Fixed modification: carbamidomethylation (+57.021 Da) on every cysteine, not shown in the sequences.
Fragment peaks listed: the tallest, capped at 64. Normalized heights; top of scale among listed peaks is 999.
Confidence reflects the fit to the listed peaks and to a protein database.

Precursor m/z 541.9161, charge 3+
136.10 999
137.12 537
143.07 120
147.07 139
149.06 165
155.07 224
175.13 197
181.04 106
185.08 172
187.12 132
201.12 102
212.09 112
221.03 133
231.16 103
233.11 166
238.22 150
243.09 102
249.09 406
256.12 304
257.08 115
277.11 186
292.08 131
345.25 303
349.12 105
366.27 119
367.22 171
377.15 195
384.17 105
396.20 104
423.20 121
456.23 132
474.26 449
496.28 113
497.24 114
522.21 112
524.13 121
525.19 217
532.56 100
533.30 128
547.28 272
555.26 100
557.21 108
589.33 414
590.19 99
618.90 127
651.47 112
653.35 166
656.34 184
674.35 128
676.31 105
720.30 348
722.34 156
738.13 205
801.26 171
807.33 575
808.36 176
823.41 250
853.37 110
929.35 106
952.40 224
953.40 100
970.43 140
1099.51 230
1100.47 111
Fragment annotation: 155.07 [y1], 256.12 [y2], 384.17 [y3], 547.28 [y4], 676.31 [y5], 823.41 [y6], 952.40 [y7], 1099.51 [y8], 618.90 [y9^2], 525.19 [b4], 801.26 [b6], 367.22 [y3-NH3], 243.09 [b2-NH3], 497.24 [a4], 136.10 [immonium Y], 953.40 [y7+i], 1100.47 [y8+i]
Peptide call: MQQHFEFEYQTK[Label:13C(6)15N(2)]
Est. probability: 99%
PTMs: a heavy SILAC label on K12
Chemical formula: C67[13C]6H102N16[15N]2O22S
Calculated monoisotopic mass: 1622.7279 Da
Explained intensity: 31%
Bonds covered: 9 of 11
Protein match: Asparagine synthetase [glutamine-hydrolyzing] (ASNS, P08243)
Residues: 84-95
Order not shown by the fragments: M1-Q3

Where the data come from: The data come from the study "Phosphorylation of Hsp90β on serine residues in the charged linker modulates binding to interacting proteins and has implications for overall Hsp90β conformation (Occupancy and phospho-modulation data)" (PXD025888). Sample from Homo sapiens. The instrument in this experiment was Orbitrap Fusion. Fragment m/z values are accurate only to about 0.5.